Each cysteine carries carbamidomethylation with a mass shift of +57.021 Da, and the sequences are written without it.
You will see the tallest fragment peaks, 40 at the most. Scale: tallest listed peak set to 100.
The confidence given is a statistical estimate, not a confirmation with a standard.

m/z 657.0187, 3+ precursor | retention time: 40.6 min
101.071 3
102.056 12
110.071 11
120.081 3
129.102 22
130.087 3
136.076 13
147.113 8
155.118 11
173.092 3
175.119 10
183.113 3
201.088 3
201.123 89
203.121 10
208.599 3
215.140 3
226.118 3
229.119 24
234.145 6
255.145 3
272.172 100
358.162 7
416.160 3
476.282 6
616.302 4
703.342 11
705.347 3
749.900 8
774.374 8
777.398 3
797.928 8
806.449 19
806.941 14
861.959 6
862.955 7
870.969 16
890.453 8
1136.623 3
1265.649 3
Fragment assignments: 147.113: y1; 234.145: y2; 476.282: y4; 705.347: y6; 749.900: y13^2+; 806.449: y14^2+; 870.969: y15^2+; 229.119: b2; 358.162: b3; 1136.623: b10; 129.102: y1-H2O; 130.087: y1-NH3; 797.928: y14-NH3^2+; 861.959: y15-H2O^2+; 201.123: a2; 101.071: imm(Q); 102.056: imm(E)
Peptide call: DLEIERPILGQNDNKSK
Confidence in the match: 0.99
Elemental formula: C83H141N25O30
Theoretical neutral mass: 1968.0276 Da
Error: +3.4 ppm
Backbone bonds with an ion: 8 of 16
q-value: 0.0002
Source protein: Protein NDRG3 (NDRG3, Q9UGV2)
Residues: 234-250

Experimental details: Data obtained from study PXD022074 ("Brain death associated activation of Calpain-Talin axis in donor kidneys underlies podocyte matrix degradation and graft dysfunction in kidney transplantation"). The biological source of the sample is Homo sapiens. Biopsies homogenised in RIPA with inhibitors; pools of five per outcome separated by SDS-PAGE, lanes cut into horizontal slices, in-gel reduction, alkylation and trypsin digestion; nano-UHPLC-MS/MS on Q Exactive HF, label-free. Sample details: run type: fraction series; material: kidney cortex biopsy, pooled; fraction: gel slice 15. Protease for the digest: trypsin. Measured on Q Exactive HF.